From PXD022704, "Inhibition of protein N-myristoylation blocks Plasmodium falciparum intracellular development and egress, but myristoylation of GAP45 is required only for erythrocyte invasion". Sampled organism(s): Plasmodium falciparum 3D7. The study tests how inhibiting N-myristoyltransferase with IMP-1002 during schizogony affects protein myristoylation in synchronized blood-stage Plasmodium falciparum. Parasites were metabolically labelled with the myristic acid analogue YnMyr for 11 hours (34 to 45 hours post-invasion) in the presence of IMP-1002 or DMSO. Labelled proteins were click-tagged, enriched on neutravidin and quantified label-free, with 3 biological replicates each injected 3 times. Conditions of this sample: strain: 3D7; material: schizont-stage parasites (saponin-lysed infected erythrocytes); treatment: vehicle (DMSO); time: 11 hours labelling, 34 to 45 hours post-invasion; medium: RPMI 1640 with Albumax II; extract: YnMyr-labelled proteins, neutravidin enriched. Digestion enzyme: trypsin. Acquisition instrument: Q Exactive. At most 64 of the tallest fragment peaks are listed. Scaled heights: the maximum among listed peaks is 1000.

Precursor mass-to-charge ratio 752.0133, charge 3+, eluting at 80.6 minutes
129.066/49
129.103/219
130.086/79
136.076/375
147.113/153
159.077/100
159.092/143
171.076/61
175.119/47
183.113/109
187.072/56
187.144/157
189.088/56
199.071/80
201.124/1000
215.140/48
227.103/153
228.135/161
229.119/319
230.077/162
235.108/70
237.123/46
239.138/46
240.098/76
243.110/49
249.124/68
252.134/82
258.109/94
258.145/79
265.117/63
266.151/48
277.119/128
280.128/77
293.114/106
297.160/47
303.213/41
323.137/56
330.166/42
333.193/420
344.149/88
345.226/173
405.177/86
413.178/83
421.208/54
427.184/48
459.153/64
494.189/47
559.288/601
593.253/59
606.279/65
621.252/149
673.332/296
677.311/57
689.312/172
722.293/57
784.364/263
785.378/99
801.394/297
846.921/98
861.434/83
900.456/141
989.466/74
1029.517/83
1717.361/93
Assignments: 147.113 is y1 +K, 333.193 is y2 +W, 559.288 is y4 +PE, 673.332 is y5 +N, 801.394 is y6 +Q, 900.456 is y7 +V, 229.119 is b2 +DI, 344.149 is b3 +D, 621.252 is b5 +NY, 722.293 is b6 +T, 129.103 is y1-H2O, 130.086 is y1-NH3, 784.364 is y6-NH3, 201.124 is a2, 593.253 is a5, 187.144 is int TL-CO, 215.140 is int TL, 227.103 is int PE, 228.135 is int QV, 230.077 is int DN, 237.123 is int YT-CO, 240.098 is int EQ-H2O, 243.110 is int QN, 249.124 is int FE-CO, 258.109 is int EQ, 265.117 is int YT, 277.119 is int FE, 330.166 is int TLD, 405.177 is int FEQ, 494.189 is int DNYT, 136.076 is Y immonium, 159.092 is W immonium
Likeliest peptide: DIDNYTLDFEQVQNPEWK
Chance of being right: 0.99
Modifications: none | Theoretical neutral mass: 2253.0226 Da | Precursor error: -2.0 ppm | Explained intensity: 71% | Protein: Phospholipid scramblase (PLSCR, Q8IJH8) | Protein positions: 240-257 | Species: Plasmodium falciparum | Precursor neutral mass: 2253.018 Da